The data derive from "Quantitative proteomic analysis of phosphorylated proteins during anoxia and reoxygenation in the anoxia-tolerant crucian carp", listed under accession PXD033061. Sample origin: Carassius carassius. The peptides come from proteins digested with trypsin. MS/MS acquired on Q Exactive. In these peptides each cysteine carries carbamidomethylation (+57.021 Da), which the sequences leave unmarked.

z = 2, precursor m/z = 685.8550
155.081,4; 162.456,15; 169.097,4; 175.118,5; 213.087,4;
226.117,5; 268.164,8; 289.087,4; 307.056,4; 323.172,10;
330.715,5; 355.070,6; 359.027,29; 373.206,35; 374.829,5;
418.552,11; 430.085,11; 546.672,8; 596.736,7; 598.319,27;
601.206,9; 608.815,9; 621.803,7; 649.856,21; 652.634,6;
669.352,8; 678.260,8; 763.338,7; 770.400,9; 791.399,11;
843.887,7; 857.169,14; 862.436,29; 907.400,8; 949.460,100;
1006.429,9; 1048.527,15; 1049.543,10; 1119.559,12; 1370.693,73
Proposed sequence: PGPAVSATNVGASSR
Confidence in the match: high
Mods: none
Chemical formula: C56H95N19O21
Bonds covered: 7 of 14
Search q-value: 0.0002
Protein match: Protein transport protein Sec61 subunit beta (LOC113059847, A0A6P6LI42)
Position in protein: 2-16
Precursor neutral mass: 1369.695 Da
Stretches of unproven order: P1-G2, T8-S14
Fragment annotation: 949.46 = y10, 1370.69 = p, 862.44 = y9, 1048.53 = y11, 1119.56 = y12, 791.40 = y8, 323.17 = b4, 608.82 = y13++, 268.16 = internal PAV, 226.12 = internal GPA, 175.12 = y1, 155.08 = b2